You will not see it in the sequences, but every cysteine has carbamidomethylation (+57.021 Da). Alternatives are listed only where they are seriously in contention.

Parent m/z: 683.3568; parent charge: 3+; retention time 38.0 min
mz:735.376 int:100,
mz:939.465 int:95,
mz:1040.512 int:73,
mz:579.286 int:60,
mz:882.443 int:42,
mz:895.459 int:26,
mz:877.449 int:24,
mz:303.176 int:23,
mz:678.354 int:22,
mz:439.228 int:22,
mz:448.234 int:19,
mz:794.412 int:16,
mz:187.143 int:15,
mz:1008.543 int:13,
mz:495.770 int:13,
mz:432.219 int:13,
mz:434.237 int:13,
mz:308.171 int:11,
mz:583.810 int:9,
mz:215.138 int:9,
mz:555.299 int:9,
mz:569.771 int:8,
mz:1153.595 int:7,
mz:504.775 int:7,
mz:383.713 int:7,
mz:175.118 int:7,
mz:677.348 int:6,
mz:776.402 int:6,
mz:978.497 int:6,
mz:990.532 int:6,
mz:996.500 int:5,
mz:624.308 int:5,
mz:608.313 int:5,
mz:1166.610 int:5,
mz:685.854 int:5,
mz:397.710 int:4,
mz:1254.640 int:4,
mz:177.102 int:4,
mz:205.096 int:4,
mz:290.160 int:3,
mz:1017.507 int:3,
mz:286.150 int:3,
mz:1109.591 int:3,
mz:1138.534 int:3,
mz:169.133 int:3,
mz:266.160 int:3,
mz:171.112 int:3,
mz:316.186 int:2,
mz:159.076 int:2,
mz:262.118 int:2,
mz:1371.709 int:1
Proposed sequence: AVHKGDSVTITGFGVFEQR [99%]
Mods: none | Elemental formula: C91H142N26O28 | Theoretical neutral mass: 2047.0487 Da | Error: -0.1 ppm | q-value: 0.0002 | Protein match: DNA-binding protein HupB (hup, Q9ZHC5) | Location: 35-53 | Residues the ladder does not order: A1-V2, K4-D6, S7-V8
Fragment assignments:
  735.376 y6
  939.465 y8
  1040.512 y9
  579.286 y4
  882.443 y7
  895.459 b9
  877.449 b9-H2O
  303.176 y2
  678.354 y5
  439.228 b9-H2O++
  448.234 b9++
  794.412 b8
  187.143 internal TI-CO
  1008.543 b10
  495.770 b10-H2O++
  432.219 y3
  308.171 b3
  583.810 b12++
  215.138 internal TI
  555.299 b11++
  1153.595 y10
  504.775 b10++
  175.118 y1
  776.402 b8-H2O
  990.532 b10-H2O
  608.313 b6
  1166.610 b12
  685.854 b14++
  397.710 b8++
  1254.640 y11
  177.102 internal GF-CO
  205.096 internal GF
  290.160 b3-H2O
  286.150 y2-NH3
  1109.591 b11
  266.160 internal HK
  171.112 b2
  316.186 internal TIT
  159.076 internal TG
  262.118 internal GFG

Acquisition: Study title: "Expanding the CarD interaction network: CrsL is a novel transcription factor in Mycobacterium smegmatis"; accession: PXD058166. The biological source of the sample is Mycolicibacterium smegmatis. Sample conditions: material: cells; genotype: CarD-FLAG; treatment: anhydrotetracycline induction; dose: 1 ng/mL anhydrotetracycline; time: exponential phase (6 h); medium: Middlebrook 7H9 with 0.2% glycerol and 0.05% Tween 80; extract: anti-FLAG immunoprecipitation eluate. The peptides result from digestion with trypsin. Spectra were acquired by HCD fragmentation; the instrument was Orbitrap Fusion Lumos.